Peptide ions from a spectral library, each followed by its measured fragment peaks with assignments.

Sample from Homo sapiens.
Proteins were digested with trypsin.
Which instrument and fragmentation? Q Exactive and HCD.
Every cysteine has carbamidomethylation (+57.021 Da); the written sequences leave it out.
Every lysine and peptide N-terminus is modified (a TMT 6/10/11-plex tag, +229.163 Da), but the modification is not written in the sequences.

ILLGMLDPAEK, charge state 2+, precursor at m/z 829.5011
120.081 : 4
136.076 : 3
169.097 : 2 = internal-PA
173.150 : 4
175.119 : 3
175.156 : 2
176.160 : 3
183.149 : 1
186.153 : 3
188.160 : 4
201.124 : 1
229.167 : 3
230.170 : 73 = tag ion
233.129 : 2
248.181 : 5
284.197 : 2 = internal-LLG
286.140 : 1
298.140 : 2 = internal-PAE
301.207 : 1
313.244 : 2
315.260 : 25 = a1
317.202 : 2
342.251 : 2
342.271 : 3
343.254 : 44 = b1
376.276 : 26 = y1
428.343 : 5 = a2
430.287 : 2
456.339 : 40 = b2
473.329 : 2
487.309 : 3 = y2-H2O
505.319 : 11 = y2
515.283 : 3
519.289 : 3
541.428 : 3 = a3
556.330 : 2
569.423 : 18 = b3
574.341 : 3
576.356 : 4 = y3
626.444 : 21 = b4
641.421 : 1
643.401 : 2
655.397 : 3 = y4-H2O
672.405 : 4
673.409 : 100 = y4
729.491 : 4 = a5
756.485 : 1
757.485 : 14 = b5
788.436 : 7 = y5
870.567 : 5 = b6
871.507 : 4
901.522 : 5 = y6
958.541 : 4
984.592 : 2
985.597 : 29 = b7
1032.563 : 2 = y7
1089.581 : 8 = y8
1158.646 : 1
1202.666 : 5 = y9
1315.747 : 5 = y10
1499.868 : 3
1500.875 : 4
1501.858 : 2
1503.869 : 6
Confidence: secure, 99%

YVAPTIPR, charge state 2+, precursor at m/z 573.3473
120.081 : 4
136.075 : 5 = Y immonium
140.082 : 5
158.092 : 7 = y1-NH3
173.150 : 5
175.119 : 20 = y1
175.156 : 4
176.159 : 5
186.153 : 4
188.159 : 9
199.108 : 3
212.139 : 3
230.170 : 100 = tag ion
248.181 : 41
255.145 : 20 = y2-NH3
272.171 : 12 = y2
273.212 : 4
287.191 : 4
301.207 : 5
315.259 : 4
330.234 : 5
335.135 : 4
343.254 : 12
345.224 : 10
358.229 : 9
365.238 : 9 = a1
376.276 : 28
393.233 : 19 = b1
400.194 : 6
400.275 : 4
426.292 : 3
433.297 : 7
464.307 : 4 = a2
471.311 : 4
480.803 : 4
489.360 : 11
492.302 : 15 = b2
528.336 : 3
540.832 : 7
541.318 : 15
546.380 : 5
563.339 : 24 = b3
583.356 : 6 = y5
600.357 : 7
605.316 : 9
612.329 : 4
630.328 : 5
654.393 : 6 = y6
657.376 : 6
675.422 : 5
690.320 : 4
700.456 : 5
717.412 : 5
733.446 : 3 = a5
743.428 : 5 = b5-H2O
753.463 : 9 = y7
759.373 : 4
761.437 : 15 = b5
770.458 : 4
781.425 : 4
987.574 : 10
988.580 : 20
990.574 : 12
991.613 : 16
Confidence: secure, 99%